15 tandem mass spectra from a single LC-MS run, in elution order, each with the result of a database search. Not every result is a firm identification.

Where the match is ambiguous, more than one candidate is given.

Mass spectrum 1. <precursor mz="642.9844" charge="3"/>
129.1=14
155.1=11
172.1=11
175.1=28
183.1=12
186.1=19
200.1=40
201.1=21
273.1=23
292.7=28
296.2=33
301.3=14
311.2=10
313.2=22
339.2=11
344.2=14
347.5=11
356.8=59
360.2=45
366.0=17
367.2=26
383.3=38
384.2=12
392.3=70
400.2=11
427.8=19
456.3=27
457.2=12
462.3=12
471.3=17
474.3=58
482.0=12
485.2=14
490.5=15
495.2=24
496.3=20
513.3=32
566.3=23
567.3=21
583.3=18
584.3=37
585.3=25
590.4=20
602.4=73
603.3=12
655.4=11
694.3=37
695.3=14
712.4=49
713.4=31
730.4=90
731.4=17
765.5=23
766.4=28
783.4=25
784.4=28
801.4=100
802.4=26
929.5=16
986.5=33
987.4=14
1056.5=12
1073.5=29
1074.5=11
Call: QALAEAQAASGQAQQNGQR
P(correct): 0.99
Other candidates: nothing close
Elemental formula: C76H127N29O30
From protein: Lipoprotein (N4G62_18015, A0ABU5LVH3)
Observed mass: 1925.931 Da
What each peak is:
- a2, 172.1
- y1, 175.1
- b2-NH3, 183.1
- b2, 200.1
- b3-NH3, 296.2
- b3, 313.2
- y3, 360.2
- b4-NH3, 367.2
- b9 2+, 427.8
- b10-H2O 2+, 462.3
- b10 2+, 471.3
- y4, 474.3
- b5-H2O, 495.2
- b5, 513.3
- b6-H2O, 566.3
- b6, 584.3
- b13-H2O 2+, 590.4
- y5, 602.4
- y5 13C, 603.3
- b7-H2O, 694.3
- b7, 712.4
- y6, 730.4
- y6 13C, 731.4
- b8-H2O, 765.5
- b8-NH3, 766.4
- b8, 783.4
- b16 2+ or y7-NH3, 784.4
- y7, 801.4
- y7 13C, 802.4
- y8, 929.5
- y9, 986.5
- y9 13C, 987.4
- y10-NH3, 1056.5
- y10, 1073.5
- y10 13C, 1074.5

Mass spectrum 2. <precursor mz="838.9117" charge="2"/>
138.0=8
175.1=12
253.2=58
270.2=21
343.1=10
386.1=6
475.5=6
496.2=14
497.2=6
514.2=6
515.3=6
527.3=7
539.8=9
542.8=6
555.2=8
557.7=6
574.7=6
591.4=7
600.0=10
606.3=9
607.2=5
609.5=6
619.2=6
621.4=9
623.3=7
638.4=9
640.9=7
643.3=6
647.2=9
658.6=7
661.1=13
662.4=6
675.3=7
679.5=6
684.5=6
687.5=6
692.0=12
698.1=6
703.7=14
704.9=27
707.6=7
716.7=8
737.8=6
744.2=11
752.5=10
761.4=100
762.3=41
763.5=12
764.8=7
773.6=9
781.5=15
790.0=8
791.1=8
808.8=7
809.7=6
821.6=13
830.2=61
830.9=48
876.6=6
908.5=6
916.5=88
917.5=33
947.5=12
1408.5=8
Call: LRPESFADHYSQAR
P(correct): 0.99
Other candidates: nothing close
Elemental formula: C73H109N23O23
Observed mass: 1675.809 Da
What each peak is:
- y1, 175.1
- b2-NH3, 253.2
- b2, 270.2
- b4, 496.2
- b4 13C, 497.2
- y10 2+, 591.4
- b10-H2O 2+, 600.0
- y5-H2O, 606.3
- y6-NH3, 744.2
- y6, 761.4
- y6 13C, 762.3
- precursor-H2O 2+, 830.2
- b8, 916.5
- b8 13C, 917.5
- y8, 947.5

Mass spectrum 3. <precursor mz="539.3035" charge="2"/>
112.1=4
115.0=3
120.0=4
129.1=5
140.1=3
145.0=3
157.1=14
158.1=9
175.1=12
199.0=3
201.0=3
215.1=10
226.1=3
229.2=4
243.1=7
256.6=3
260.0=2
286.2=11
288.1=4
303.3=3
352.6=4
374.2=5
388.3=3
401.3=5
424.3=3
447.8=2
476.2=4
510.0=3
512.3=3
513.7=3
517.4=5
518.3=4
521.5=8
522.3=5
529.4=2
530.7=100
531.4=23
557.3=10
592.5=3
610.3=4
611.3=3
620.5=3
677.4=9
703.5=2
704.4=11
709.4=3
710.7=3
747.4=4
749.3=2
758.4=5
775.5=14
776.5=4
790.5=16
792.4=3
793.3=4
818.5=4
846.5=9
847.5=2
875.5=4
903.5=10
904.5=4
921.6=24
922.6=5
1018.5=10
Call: RMLGVFAAGR
P(correct): 0.99
Other candidates: nothing close
Elemental formula: C47H80N16O11S
Observed mass: 1076.592 Da
What each peak is:
- imm(F), 120.0
- a1, 129.1
- y1-H2O, 157.1
- y1, 175.1
- y2-NH3, 215.1
- y3-NH3, 286.2
- b2, 288.1
- y3, 303.3
- y4, 374.2
- b3, 401.3
- y5, 521.5
- a5, 529.4
- precursor-H2O 2+, 530.7
- b5, 557.3
- y6, 620.5
- y7, 677.4
- b6, 704.4
- b7-NH3, 758.4
- b7, 775.5
- b7 13C, 776.5
- y8, 790.5
- a8, 818.5
- b8, 846.5
- b8 13C, 847.5
- a9, 875.5
- b9, 903.5
- y9, 921.6
- y9 13C, 922.6

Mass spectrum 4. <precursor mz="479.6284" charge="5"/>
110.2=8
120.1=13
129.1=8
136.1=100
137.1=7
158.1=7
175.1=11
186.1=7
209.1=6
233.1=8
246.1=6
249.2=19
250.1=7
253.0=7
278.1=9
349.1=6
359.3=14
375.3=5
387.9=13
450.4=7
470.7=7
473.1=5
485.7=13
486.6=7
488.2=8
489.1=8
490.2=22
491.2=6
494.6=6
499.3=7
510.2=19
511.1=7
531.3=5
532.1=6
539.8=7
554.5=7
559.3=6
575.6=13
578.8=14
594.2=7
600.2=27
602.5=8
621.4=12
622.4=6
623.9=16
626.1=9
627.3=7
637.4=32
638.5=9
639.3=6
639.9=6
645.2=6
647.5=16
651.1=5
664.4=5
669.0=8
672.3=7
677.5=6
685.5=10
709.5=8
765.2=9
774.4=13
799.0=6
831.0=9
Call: LYNAAHDQGM(+15.99)KDM(+15.99)LHFMIAR
P(correct): 0.99
Other candidates: nothing close
Elemental formula: C103H160N30O30S3
Observed mass: 2393.106 Da
What each peak is:
- imm(H), 110.2
- imm(F), 120.1
- imm(Y), 136.1
- y1-NH3, 158.1
- y1, 175.1
- y2, 246.1
- a2, 249.2
- y3, 359.3
- y6 2+, 387.9
- b9 2+, 485.7
- y4, 490.2
- y4 13C, 491.2
- b10 2+, 559.3
- y14 3+ or y9 2+, 575.6
- y15 3+, 621.4
- y5, 637.4
- y5 13C, 638.5
- y17 3+, 669.0
- y6, 774.4

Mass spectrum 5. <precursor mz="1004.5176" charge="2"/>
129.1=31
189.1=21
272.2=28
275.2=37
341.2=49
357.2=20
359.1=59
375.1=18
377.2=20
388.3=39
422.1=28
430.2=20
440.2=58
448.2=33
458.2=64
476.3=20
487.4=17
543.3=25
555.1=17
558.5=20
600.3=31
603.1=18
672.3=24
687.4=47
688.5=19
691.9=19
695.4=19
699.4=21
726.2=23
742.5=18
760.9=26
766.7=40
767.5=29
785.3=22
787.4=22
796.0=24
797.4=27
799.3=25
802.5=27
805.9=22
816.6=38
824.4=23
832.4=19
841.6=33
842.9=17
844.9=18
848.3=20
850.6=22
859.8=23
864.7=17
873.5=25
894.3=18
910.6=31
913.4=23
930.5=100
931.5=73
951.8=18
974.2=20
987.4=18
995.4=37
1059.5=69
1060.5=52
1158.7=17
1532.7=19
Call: STTSVC(+57.02)LTVEGADEAVIKK
P(correct): 0.99
Other candidates: nothing close
Elemental formula: C84H146N22O32S
Observed mass: 2007.021 Da
What each peak is:
- y1-H2O, 129.1
- b2, 189.1
- b3-H2O, 272.2
- y2, 275.2
- b4-H2O, 359.1
- b4, 377.2
- y3, 388.3
- b5-H2O, 458.2
- b5, 476.3
- y4, 487.4
- y5, 558.5
- y6, 687.4
- y6 13C, 688.5
- y14 2+, 766.7
- y7, 802.5
- y15 2+, 816.6
- b8-H2O, 832.4
- y8, 873.5
- y17 2+, 910.6
- y9-NH3, 913.4
- y9, 930.5
- y9 13C, 931.5
- precursor-H2O 2+, 995.4
- y10, 1059.5
- y10 13C, 1060.5
- y11, 1158.7
- y14, 1532.7

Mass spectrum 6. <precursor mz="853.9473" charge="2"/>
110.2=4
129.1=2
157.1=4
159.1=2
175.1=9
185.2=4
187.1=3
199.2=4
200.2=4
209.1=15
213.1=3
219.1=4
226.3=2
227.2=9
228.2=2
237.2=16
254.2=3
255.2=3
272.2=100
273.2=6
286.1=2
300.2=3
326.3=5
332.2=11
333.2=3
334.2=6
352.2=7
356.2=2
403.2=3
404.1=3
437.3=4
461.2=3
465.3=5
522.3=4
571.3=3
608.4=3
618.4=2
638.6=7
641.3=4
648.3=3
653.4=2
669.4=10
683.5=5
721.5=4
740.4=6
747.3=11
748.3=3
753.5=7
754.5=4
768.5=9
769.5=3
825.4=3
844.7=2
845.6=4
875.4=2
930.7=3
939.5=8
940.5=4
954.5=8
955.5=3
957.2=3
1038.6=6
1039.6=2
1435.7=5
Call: HVDLGFVGEPVAVDPR
P(correct): 0.99
Other candidates: nothing close
Elemental formula: C77H119N21O23
From protein: Acetylglutamate kinase (argB, A0A7Y7QUV2)
Observed mass: 1705.880 Da
What each peak is:
- y1-H2O, 157.1
- y1, 175.1
- a2, 209.1
- b2-H2O, 219.1
- b2, 237.2
- y2-H2O, 254.2
- y2-NH3, 255.2
- y2, 272.2
- b3-H2O, 334.2
- b3, 352.2
- a4, 437.3
- b4, 465.3
- b5, 522.3
- a6, 641.3
- b6, 669.4
- a7, 740.4
- y7, 753.5
- y7 13C, 754.5
- b7, 768.5
- b7 13C, 769.5
- b8, 825.4
- y9, 939.5
- y9 13C, 940.5
- b9, 954.5
- b9 13C, 955.5
- y10, 1038.6
- y10 13C, 1039.6
- b14, 1435.7

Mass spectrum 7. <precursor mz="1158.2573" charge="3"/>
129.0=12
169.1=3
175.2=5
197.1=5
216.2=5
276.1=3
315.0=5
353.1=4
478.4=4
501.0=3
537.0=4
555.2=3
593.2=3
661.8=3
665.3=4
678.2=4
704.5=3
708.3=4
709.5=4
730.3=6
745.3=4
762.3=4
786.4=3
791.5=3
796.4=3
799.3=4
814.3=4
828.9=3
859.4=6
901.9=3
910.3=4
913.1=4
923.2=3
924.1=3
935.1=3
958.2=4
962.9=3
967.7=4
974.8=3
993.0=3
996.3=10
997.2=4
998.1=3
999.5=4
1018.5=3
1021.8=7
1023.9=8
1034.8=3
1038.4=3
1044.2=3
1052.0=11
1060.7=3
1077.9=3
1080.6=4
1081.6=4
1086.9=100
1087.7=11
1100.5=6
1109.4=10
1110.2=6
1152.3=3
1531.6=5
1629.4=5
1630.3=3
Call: SKPVSGSSEVAQVGIISANGDREVGEKIAEAMEK
P(correct): 0.90
Other candidates: nothing close
Elemental formula: C145H246N42O54S
From protein: Chaperonin GroEL (groL, A0ABU5LUD5)
Observed mass: 3471.750 Da
What each peak is:
- y1-H2O, 129.0
- b2, 216.2
- y2, 276.1
- y6, 678.2
- b8, 730.3
- y13 2+, 745.3
- y7, 791.5
- b9, 859.4
- y17 2+, 924.1
- b20 2+, 935.1
- y19 2+, 1023.9
- y32 3+, 1086.9
- y21 2+, 1109.4
- y32 2+, 1629.4

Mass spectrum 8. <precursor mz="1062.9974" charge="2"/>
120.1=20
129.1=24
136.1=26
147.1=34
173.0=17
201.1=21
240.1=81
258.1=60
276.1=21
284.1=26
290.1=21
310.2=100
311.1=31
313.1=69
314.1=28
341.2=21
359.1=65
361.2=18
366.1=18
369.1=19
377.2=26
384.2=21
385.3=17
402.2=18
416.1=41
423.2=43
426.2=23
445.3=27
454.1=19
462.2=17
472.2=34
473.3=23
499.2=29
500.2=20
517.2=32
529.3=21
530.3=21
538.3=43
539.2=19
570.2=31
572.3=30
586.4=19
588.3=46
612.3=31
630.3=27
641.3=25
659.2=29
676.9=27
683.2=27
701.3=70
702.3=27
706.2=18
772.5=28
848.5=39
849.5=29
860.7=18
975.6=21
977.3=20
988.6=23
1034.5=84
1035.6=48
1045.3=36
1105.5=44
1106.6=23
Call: ISGMTGTAATEAGEFYDIYK
P(correct): 0.99
Other candidates: nothing close
Elemental formula: C94H141N21O33S
From protein: Protein translocase subunit SecA (secA, A0A147J9K7)
Observed mass: 2123.980 Da
What each peak is:
- imm(F), 120.1
- y1-H2O, 129.1
- imm(Y), 136.1
- y1, 147.1
- b2, 201.1
- b3-H2O, 240.1
- b3, 258.1
- y2, 310.2
- a4, 361.2
- y3, 423.2
- a5, 462.2
- b5-H2O, 472.2
- b6-H2O, 529.3
- y4, 538.3
- y4 13C, 539.2
- b7-H2O, 630.3
- y5, 701.3
- y5 13C, 702.3
- y6, 848.5
- y7, 977.3
- y8, 1034.5
- y8 13C, 1035.6
- y9, 1105.5
- y9 13C, 1106.6

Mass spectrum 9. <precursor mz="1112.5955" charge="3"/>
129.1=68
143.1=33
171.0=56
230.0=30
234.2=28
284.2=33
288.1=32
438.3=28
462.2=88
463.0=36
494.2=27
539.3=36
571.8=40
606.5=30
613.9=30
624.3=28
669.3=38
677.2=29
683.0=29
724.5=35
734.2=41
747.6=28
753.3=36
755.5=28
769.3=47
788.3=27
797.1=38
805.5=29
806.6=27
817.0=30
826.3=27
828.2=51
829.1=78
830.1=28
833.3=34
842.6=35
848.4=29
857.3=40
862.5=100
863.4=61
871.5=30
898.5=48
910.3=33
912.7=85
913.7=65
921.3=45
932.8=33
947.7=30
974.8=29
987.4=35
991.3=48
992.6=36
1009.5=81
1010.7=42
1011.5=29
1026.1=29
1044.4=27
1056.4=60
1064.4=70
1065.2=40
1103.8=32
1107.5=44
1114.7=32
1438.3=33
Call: AVITGNLTIKDQTKPVTLNATFFGAGTNPMSK
P(correct): 0.90
Other candidates: nothing close
Elemental formula: C148H243N39O46S
Observed mass: 3334.765 Da
What each peak is:
- y1-H2O, 129.1
- a2, 143.1
- b2, 171.0
- y2, 234.2
- b3, 284.2
- y4, 462.2
- b7, 669.3
- y6, 677.2
- y7, 734.2
- y8-NH3, 788.3
- y8, 805.5
- y16 2+, 829.1
- y9, 862.5
- y9 13C, 863.4
- b18 2+, 947.7
- y19 2+ or b29 3+, 991.3
- y10, 1009.5
- y10 13C, 1010.7
- b28 2+, 1438.3

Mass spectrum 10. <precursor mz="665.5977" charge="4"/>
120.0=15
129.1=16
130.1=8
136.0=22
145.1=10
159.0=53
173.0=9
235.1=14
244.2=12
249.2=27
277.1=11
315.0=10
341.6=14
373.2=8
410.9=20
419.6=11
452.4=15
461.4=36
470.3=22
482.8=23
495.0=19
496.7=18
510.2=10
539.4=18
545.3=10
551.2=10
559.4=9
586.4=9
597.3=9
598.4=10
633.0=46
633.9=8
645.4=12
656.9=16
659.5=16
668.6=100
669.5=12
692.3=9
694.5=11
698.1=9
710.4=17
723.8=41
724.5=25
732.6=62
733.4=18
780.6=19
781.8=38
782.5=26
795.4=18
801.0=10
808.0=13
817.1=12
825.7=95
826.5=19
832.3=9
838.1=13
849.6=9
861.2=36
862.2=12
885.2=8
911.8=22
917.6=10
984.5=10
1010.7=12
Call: TAEHASLQTAWQAFEAHLGRPLPK
P(correct): 0.99
Other candidates: nothing close
Elemental formula: C120H183N35O34
From protein: Glucokinase (glk, A0A7Y7UQE6)
Observed mass: 2658.362 Da
What each peak is:
- imm(F), 120.0
- y1-H2O, 129.1
- a2, 145.1
- imm(W), 159.0
- b2, 173.0
- y2, 244.2
- b9 2+, 470.3
- y9 2+, 495.0
- b5, 510.2
- y10 2+, 559.4
- b6, 597.3
- y11 2+, 633.0
- y12 2+, 668.6
- b7-H2O, 692.3
- b7, 710.4
- y13 2+, 732.6
- y7, 780.6
- y14 2+, 825.7
- y15 2+, 861.2
- y16 2+, 911.8
- y8, 917.6
- b10, 1010.7

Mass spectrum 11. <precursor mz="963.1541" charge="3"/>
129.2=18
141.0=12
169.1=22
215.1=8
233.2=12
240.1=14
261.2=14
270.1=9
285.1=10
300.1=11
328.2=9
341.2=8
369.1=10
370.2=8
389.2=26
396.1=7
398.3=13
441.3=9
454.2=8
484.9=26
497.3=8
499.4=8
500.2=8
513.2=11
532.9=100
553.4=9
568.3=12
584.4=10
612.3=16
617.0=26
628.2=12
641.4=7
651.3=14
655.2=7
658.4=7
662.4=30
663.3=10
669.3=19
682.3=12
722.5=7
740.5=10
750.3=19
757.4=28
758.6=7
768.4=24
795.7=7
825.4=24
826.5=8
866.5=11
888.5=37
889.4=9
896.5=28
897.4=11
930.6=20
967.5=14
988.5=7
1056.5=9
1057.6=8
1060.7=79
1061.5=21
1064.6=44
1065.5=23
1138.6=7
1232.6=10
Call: VDLGGGLGVPYKPGDVMPAPAAYGEMVAR
P(correct): 0.99
Other candidates: nothing close
Elemental formula: C129H203N33O38S2
From protein: Diaminopimelate decarboxylase (lysA, A0A147HWL6)
Observed mass: 2886.440 Da
What each peak is:
- b2, 215.1
- a3, 300.1
- b3, 328.2
- b6, 499.4
- y10 2+, 532.9
- y11 2+, 568.3
- a7, 584.4
- b7, 612.3
- y12 2+, 617.0
- a8, 641.4
- b8-H2O, 651.3
- y6, 662.4
- y6 13C, 663.3
- b8, 669.3
- y13 2+, 682.3
- y21 3+ or a9, 740.5
- b9-H2O, 750.3
- b9, 768.4
- y7, 825.4
- y7 13C, 826.5
- y17 2+, 866.5
- y8, 896.5
- y8 13C, 897.4
- y18 2+, 930.6
- y9, 967.5
- y20 2+, 1060.7
- y10, 1064.6
- y10 13C, 1065.5
- y12, 1232.6

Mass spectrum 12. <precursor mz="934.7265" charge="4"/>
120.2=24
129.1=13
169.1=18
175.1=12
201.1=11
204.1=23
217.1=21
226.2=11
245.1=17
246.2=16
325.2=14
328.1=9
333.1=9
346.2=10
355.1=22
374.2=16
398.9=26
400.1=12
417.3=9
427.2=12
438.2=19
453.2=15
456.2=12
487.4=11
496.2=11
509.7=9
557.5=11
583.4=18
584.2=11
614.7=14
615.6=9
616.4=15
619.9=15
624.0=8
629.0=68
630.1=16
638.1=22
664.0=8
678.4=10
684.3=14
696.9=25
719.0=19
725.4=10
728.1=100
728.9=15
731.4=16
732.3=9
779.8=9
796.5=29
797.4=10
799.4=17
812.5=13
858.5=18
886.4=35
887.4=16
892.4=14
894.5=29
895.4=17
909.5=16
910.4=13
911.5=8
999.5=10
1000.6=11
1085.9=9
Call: MLTVGDKLPAFTVPVQQGTNALPAGETISDTSYEGK
P(correct): 0.65
Other candidates: MLTVGDKLPAFTVPVQQGTNALPAGETLSDTSYEGK [0.25]
Leucine and isoleucine cannot be told apart here.
Observed mass: 3734.877 Da
What each peak is (first sequence):
- imm(F), 120.2
- y1-H2O, 129.1
- y2, 204.1
- a2, 217.1
- b2, 245.1
- b3-H2O, 328.1
- y3, 333.1
- b3, 346.2
- a4, 417.3
- b4-H2O, 427.2
- y4, 496.2
- y5, 583.4
- b12-H2O 2+, 629.0
- b12 2+, 638.1
- y6, 684.3
- y14 2+, 728.1
- y7, 799.4
- b8, 858.5
- y8, 886.4
- y8 13C, 887.4
- y9, 999.5

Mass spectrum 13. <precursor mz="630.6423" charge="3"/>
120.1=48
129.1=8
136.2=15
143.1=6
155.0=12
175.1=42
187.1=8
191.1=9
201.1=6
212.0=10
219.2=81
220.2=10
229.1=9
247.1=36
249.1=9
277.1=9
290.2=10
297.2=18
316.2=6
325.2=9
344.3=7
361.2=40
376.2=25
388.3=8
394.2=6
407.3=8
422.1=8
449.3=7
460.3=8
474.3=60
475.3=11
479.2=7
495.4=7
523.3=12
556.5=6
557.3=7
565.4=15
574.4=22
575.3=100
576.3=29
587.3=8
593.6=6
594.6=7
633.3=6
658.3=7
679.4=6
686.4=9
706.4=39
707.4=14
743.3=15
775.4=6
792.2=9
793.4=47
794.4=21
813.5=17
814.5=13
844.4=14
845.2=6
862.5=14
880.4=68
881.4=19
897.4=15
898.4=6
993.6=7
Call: FVEFYGPGLSSMTLADR
P(correct): 0.99
Other candidates: nothing close
Elemental formula: C86H128N20O26S
Observed mass: 1888.905 Da
What each peak is:
- imm(F), 120.1
- imm(Y), 136.2
- y1, 175.1
- a2, 219.2
- b2-H2O, 229.1
- b2, 247.1
- y2, 290.2
- y3, 361.2
- b3, 376.2
- b8 2+, 449.3
- y4, 474.3
- y4 13C, 475.3
- a4, 495.4
- b4, 523.3
- y5-H2O, 557.3
- y11-H2O 2+, 565.4
- y11 2+, 574.4
- y5, 575.3
- y5 13C, 576.3
- b5, 686.4
- y6, 706.4
- y6 13C, 707.4
- b6, 743.3
- y7-H2O, 775.4
- y7, 793.4
- y7 13C, 794.4
- y15-H2O 2+, 813.5
- y8, 880.4
- y8 13C, 881.4
- b8, 897.4
- b8 13C, 898.4
- y9, 993.6

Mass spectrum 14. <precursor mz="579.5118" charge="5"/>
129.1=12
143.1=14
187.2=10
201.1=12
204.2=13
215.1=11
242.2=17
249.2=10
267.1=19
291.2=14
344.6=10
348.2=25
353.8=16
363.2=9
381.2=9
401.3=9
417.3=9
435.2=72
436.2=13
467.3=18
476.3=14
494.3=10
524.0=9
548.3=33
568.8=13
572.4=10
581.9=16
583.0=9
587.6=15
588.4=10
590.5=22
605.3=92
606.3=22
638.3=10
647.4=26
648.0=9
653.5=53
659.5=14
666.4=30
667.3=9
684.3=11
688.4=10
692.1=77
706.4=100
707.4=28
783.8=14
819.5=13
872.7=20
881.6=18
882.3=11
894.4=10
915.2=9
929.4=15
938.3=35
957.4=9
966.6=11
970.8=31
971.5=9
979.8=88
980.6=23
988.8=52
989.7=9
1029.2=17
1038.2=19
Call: EHNLKDVDIDIPRDTLTVITGLSGSGK
P(correct): 0.99
Other candidates: nothing close
Elemental formula: C124H209N35O44
From protein: UvrABC system protein A (uvrA, A0A7Y7QTG7)
Observed mass: 2892.523 Da
What each peak is:
- y1-H2O, 129.1
- y2, 204.2
- b2-H2O, 249.2
- b2, 267.1
- y3, 291.2
- y4, 348.2
- y8 2+, 353.8
- b3, 381.2
- y5, 435.2
- y5 13C, 436.2
- b8 2+ or b4-H2O, 476.3
- b4, 494.3
- y6, 548.3
- y7-NH3 or b15 3+, 588.4
- b10 2+, 590.5
- y7, 605.3
- y7 13C, 606.3
- y8-H2O, 688.4
- y8, 706.4
- y8 13C, 707.4
- y9, 819.5
- b15 2+, 881.6
- b16 2+, 938.3
- b17-H2O 2+, 979.8
- b17 2+, 988.8
- b18 2+, 1038.2

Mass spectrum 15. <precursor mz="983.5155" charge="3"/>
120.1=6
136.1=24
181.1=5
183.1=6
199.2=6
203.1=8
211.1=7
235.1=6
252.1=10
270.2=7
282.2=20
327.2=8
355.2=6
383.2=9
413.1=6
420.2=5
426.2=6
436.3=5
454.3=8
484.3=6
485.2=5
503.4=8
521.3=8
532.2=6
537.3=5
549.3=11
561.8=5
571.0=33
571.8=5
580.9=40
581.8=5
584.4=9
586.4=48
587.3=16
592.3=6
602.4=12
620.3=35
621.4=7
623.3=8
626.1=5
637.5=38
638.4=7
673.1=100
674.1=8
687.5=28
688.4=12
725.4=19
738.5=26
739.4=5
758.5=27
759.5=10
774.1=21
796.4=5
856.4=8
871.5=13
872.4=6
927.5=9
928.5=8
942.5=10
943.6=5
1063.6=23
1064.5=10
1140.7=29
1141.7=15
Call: VTSGGFAPSMGAPIAMAYVPTALATPGTALK
P(correct): 0.90
Other candidates: nothing close
Elemental formula: C133H214N32O39S2
Observed mass: 2947.525 Da
What each peak is:
- imm(F), 120.1
- imm(Y), 136.1
- b2-H2O, 183.1
- b3-H2O, 270.2
- b4-H2O, 327.2
- y9 2+, 436.3
- a6, 521.3
- b6, 549.3
- y12 2+, 571.0
- b13 2+, 580.9
- y6, 586.4
- y6 13C, 587.3
- a7, 592.3
- b7-H2O, 602.4
- b7, 620.3
- b7 13C, 621.4
- b14 2+, 637.5
- b15 2+, 673.1
- y7, 687.5
- y7 13C, 688.4
- b16 2+, 738.5
- y8, 758.5
- y8 13C, 759.5
- b17 2+, 774.1
- y9, 871.5
- y9 13C, 872.4
- y10, 942.5
- b12, 1063.6
- b12 13C, 1064.5
- y12, 1140.7
- y12 13C, 1141.7

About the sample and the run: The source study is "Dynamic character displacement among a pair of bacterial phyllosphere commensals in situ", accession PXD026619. The study covers Rhizobium sp. Leaf68 and Sphingomonas sp. Leaf257. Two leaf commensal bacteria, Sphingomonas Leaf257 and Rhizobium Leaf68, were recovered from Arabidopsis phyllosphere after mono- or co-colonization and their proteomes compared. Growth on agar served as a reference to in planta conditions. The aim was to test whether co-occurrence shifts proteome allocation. Protein cleavage by trypsin. The spectra come from Orbitrap Fusion, and fragmentation was by HCD. Fragment m/z values are accurate only to about 0.5.